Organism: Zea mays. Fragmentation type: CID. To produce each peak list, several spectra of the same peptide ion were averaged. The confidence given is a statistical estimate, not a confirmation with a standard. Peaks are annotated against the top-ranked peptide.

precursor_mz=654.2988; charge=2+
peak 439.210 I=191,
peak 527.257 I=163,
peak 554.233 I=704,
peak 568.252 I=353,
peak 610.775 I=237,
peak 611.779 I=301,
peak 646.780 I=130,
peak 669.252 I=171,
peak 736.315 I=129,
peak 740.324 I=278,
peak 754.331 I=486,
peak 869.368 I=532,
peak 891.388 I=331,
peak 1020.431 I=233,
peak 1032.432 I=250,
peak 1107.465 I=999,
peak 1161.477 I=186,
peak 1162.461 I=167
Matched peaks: 439.210 y3; 568.252 y4; 754.331 y5; 891.388 y6; 1020.431 y7; 1107.465 y8; 554.233 y8^2; 610.775 y9^2; 740.324 b6; 869.368 b7; 1032.432 b8; 1161.477 b9; 736.315 y5-H2O; 1162.461 b9 isotope
Proposed peptide: SLSEHWEYEK (99%)
PTMs: none
Explained intensity: 87%
Bonds covered: 9 of 9